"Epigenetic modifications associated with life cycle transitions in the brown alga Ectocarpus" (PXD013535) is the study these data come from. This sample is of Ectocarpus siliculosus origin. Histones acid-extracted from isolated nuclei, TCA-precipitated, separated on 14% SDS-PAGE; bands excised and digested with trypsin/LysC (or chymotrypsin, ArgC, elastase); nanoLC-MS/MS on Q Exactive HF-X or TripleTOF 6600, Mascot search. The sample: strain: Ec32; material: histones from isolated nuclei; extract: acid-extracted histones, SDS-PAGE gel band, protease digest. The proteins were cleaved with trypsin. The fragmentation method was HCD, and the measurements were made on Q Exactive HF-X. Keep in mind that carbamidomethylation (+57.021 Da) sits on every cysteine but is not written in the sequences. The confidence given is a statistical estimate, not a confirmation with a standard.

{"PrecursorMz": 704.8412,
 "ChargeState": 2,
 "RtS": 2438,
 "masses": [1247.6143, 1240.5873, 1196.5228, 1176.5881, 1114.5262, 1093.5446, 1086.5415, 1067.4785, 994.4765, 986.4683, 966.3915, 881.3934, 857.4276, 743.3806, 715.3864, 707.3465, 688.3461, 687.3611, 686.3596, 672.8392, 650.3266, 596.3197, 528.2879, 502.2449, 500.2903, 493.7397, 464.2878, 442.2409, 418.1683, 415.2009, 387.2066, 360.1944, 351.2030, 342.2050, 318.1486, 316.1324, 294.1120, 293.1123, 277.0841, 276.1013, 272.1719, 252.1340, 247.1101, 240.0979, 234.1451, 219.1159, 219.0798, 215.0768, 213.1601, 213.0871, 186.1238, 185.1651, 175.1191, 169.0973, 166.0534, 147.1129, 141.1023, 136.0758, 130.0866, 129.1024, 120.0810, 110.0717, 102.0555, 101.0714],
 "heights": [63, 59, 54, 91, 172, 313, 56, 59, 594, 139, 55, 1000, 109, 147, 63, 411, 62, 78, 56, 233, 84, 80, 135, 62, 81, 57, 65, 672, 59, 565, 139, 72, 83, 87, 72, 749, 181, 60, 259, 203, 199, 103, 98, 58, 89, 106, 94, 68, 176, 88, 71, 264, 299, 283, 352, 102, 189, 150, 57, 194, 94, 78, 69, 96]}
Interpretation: LVEM(+15.99)QQMDAISK 55% or LVEMQQM(+15.99)DAISK 35%
Localization is not certain.
Protein match: Uncharacterized protein (Esi_0256_0031, D7FTS0)
Species: Ectocarpus siliculosus
Marked peaks (top candidate): 101.0714 (imm. Q); 102.0555 (imm. E); 129.1024 (y1-H2O+); 130.0866 (y1-NH3+); 147.1129 (y1+); 185.1651 (a2+); 213.1601 (b2+); 234.1451 (y2+); 342.2050 (b3+); 1067.4785 (y9+); 1196.5228 (y10+)